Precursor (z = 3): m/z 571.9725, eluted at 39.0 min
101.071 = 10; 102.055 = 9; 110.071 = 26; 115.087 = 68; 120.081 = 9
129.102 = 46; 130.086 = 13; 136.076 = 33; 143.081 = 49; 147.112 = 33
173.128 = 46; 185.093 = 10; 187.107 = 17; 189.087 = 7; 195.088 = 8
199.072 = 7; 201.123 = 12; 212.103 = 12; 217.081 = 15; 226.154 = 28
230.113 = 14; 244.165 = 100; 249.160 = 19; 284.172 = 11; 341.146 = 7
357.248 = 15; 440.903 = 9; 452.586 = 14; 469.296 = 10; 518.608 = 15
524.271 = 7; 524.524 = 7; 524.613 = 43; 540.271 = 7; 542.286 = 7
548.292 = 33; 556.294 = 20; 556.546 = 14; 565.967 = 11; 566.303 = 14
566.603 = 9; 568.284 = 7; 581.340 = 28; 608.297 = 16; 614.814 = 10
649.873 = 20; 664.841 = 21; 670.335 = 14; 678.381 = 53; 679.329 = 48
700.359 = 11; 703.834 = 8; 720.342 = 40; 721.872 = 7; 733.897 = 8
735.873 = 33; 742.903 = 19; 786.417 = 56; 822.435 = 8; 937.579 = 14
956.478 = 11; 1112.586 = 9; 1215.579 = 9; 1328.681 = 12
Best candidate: AASEGHSHPRVVELPK
P(correct): 0.99
Modified residues: none | Precursor error: -0.1 ppm | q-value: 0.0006 | Observed mass: 1712.896 Da
Marked peaks: 102.055 = Imm-E | 110.071 = Imm-H | 115.087 = a2 | 129.102 = y1-H2O | 130.086 = y1-NH3 | 143.081 = b2 | 147.112 = y1 | 189.087 = SE-CO internal | 195.088 = GH internal | 199.072 = SE-H2O internal | 212.103 = b3-H2O | 217.081 = SE internal | 226.154 = y2-H2O | 230.113 = b3 | 244.165 = y2 | 341.146 = b4-H2O | 357.248 = y3 | 469.296 = y8²⁺ | 524.613 = y14³⁺ | 548.292 = y15³⁺ | 565.967 = precursor-H2O³⁺ | 566.303 = precursor-NH3³⁺ | 581.340 = y10²⁺ | 614.814 = b12²⁺ | 649.873 = y11²⁺ | 670.335 = b13-H2O²⁺ | 678.381 = y12²⁺ | 679.329 = b13²⁺ | 733.897 = y13-H2O²⁺ | 735.873 = b14²⁺ | 742.903 = y13²⁺ | 786.417 = y14²⁺ | 937.579 = y8

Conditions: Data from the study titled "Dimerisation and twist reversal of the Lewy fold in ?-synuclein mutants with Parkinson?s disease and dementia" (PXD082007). The biological material was derived from Homo sapiens. enzyme=trypsin. Precursor fragmentation: HCD.